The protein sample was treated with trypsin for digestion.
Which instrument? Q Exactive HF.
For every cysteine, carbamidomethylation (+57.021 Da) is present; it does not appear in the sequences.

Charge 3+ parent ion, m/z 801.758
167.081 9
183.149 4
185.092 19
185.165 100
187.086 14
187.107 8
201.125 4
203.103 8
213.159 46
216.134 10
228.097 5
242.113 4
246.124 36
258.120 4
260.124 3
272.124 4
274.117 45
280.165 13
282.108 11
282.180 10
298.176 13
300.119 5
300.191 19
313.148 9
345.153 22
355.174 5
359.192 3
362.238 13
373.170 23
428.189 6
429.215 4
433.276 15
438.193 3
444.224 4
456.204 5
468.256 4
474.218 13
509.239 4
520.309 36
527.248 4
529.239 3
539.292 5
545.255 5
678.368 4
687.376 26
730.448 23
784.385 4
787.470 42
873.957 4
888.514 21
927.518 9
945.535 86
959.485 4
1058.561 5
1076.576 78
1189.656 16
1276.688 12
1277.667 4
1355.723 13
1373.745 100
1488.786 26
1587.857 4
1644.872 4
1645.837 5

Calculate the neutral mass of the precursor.
Take the m/z, subtract 1.00728, multiply what remains by 3, and you get 2402.252 Da.

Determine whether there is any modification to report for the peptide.
No reportable modification.

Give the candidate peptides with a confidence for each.
IVSWATTGVDPSIMGTGPISASKK (99%)

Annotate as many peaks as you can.
internal PS-H2O	167.081
internal PS	185.092
a2	185.165
internal VS	187.107
internal SI	201.125
internal TT	203.103
b2	213.159
internal SK	216.134
internal TTG-H2O	242.113
internal SW-CO	246.124
internal TTG	260.124
internal GVD	272.124
internal SW	274.117
internal PSI-H2O	280.165
internal DPS-H2O	282.108
b3-H2O	282.180
internal PSI	298.176
internal DPS	300.119
b3	300.191
internal GTGP	313.148
internal SWA	345.153
internal TTGV	359.192
y3	362.238
internal TGVD	373.170
internal PSIM	429.215
y4	433.276
internal VSWA	444.224
b4-H2O	468.256
y5	520.309
b5-H2O	539.292
y14-H2O++	678.368
y14++	687.376
y7	730.448
y8	787.470
y9	888.514
y10-H2O	927.518
y10	945.535
y20++	959.485
y11-H2O	1058.561
y11	1076.576
y12	1189.656
y13	1276.688
y14-H2O	1355.723
y14	1373.745
y15	1488.786
y16	1587.857
y17	1644.872

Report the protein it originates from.
Beta-ketothiolase (SAMN04488557_2762, A0A1I7NQC3, Hyphomicrobium facile), residues 279 to 302; the same sequence is also encoded elsewhere (other genes: 1).